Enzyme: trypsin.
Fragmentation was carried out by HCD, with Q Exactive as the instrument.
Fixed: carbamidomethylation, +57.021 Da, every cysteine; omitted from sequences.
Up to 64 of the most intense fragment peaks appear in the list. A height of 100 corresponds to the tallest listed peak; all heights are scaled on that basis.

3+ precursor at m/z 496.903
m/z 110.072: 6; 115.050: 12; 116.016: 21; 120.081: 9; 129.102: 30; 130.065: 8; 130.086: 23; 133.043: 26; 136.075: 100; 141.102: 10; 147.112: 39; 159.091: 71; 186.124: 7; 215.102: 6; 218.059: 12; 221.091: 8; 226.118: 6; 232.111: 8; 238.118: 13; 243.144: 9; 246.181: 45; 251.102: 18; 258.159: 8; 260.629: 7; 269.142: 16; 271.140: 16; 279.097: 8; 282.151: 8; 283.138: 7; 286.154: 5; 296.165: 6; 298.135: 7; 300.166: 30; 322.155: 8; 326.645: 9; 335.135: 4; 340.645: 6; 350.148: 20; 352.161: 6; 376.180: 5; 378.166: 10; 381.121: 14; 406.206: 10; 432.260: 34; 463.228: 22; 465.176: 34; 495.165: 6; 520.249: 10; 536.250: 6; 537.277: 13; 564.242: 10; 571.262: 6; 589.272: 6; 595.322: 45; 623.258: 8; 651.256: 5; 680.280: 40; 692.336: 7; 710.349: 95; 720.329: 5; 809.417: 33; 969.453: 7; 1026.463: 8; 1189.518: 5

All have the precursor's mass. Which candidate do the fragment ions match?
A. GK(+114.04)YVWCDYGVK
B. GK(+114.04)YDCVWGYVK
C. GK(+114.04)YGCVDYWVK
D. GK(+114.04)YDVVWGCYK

GK(+114.04)YGCVDYWVK, labeled C. Ion types: b and y; matched: 6 for A, 6 for B, 14 for C and 5 for D.

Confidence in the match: 0.99
Annotated peaks:
* 129.10 = y1-H2O
* 130.09 = y1-NH3
* 133.04 = immonium C(cam)
* 136.08 = immonium Y
* 147.11 = y1
* 159.09 = immonium W
* 215.10 = int VD
* 218.06 = int GC
* 221.09 = int YG
* 246.18 = y2
* 251.10 = int DY-CO
* 258.16 = int WV-CO
* 260.63 = b4²⁺
* 279.10 = int DY
* 283.14 = b2-NH3
* 286.15 = int WV
* 300.17 = b2
* 322.16 = int YW-CO
* 340.65 = b5²⁺
* 350.15 = int YW
* 378.17 = int VDY
* 381.12 = int YGC
* 406.21 = int K(+114.04)Y
* 432.26 = y3
* 463.23 = b3
* 465.18 = int DYW
* 520.25 = b4
* 564.24 = int VDYW
* 595.32 = y4
* 623.26 = int K(+114.04)YGC
* 680.28 = b5
* 692.34 = y5-H2O
* 710.35 = y5
* 809.42 = y6
* 969.45 = y7
* 1026.46 = y8